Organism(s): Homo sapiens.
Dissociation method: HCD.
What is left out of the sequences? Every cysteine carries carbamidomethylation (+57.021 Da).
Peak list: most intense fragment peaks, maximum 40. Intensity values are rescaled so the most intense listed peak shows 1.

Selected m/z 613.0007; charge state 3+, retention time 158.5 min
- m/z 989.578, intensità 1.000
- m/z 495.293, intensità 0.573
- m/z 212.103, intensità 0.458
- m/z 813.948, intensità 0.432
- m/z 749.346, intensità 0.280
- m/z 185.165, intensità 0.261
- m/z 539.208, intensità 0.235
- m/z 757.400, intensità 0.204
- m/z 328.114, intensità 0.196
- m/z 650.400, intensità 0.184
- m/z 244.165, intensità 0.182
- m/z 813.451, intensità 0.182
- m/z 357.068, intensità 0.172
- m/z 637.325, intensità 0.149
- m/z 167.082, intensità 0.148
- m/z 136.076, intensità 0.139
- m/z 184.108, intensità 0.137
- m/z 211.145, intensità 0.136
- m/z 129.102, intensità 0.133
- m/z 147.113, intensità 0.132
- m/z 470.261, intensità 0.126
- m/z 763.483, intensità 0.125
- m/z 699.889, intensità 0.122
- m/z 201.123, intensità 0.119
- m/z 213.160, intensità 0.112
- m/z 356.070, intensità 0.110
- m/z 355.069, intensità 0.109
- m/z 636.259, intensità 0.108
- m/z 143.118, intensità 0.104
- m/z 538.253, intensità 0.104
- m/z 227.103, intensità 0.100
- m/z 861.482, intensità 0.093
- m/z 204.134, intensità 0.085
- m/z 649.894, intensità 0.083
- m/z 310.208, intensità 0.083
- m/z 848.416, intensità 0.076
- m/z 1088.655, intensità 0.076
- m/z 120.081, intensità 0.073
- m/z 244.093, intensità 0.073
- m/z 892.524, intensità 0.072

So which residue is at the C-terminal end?
Residue: lysine (K).

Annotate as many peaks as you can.
129.102 y1-H2O, 136.076 Y immonium, 147.113 y1, 184.108 a2, 185.165 internal LV-CO, 211.145 internal PL, 212.103 b2, 213.160 internal LV, 227.103 internal PE, 328.114 internal PDD, 495.293 y8^2, 538.253 internal PDDPL, 539.208 b5, 636.259 b6, 649.894 y11^2, 650.400 y5, 749.346 b7, 763.483 y6, 813.451 y14^2, 848.416 b8, 892.524 y7, 989.578 y8, 1088.655 y9

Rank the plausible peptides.
PNPDDPLVPEIARIYK
Posterior probability: 99%

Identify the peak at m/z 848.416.
You are looking at b8 at m/z 848.416, which corresponds to the first 8 residues (PNPDDPLV), charge 1+.

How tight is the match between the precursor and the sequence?
Taking 613.0000 as the calculated m/z, the error equals +1.2 ppm.

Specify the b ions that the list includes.
b2, b5, b6, b7 and b8.

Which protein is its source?
Ubiquitin-conjugating enzyme E2 D2 (UBE2D2, P62837), residues 113 to 128; it is shared, with other genes numbering 1.